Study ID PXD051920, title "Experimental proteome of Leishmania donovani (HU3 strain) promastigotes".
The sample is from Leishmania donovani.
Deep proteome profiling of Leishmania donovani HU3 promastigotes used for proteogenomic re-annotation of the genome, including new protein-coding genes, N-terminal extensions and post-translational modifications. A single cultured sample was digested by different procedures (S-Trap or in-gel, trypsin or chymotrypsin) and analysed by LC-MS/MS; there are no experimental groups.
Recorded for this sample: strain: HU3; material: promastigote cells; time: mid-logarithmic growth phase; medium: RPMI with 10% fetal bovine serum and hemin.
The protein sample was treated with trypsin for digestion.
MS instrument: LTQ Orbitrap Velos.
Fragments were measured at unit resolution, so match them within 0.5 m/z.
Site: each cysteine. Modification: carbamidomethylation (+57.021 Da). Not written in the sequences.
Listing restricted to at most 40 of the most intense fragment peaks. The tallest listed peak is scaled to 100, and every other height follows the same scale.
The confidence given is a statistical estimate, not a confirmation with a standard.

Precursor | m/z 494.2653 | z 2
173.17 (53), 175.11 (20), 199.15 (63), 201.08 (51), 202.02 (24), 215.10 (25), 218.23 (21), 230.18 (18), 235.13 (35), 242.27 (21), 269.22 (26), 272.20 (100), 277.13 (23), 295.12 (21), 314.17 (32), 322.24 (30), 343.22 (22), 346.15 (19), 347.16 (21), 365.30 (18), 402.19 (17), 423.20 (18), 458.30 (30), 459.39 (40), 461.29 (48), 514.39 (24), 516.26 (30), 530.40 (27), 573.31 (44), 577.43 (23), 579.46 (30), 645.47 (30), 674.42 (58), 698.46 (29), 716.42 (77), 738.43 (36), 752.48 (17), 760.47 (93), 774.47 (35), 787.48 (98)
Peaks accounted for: 175.11: y1; 272.20: y2; 458.30: y4; 573.31: y5; 674.42: y6; 787.48: y7; 201.08: b2; 314.17: b3; 530.40: b5; 716.42: b7; 698.46: b7-18; 173.17: a2
Proposed peptides:
- SILTDADPR, probability 99%
Calculated mass: 986.5033 Da
Precursor mass error: +12.9 ppm
Intensity explained: 43%
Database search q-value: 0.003
Neutral mass: 986.516 Da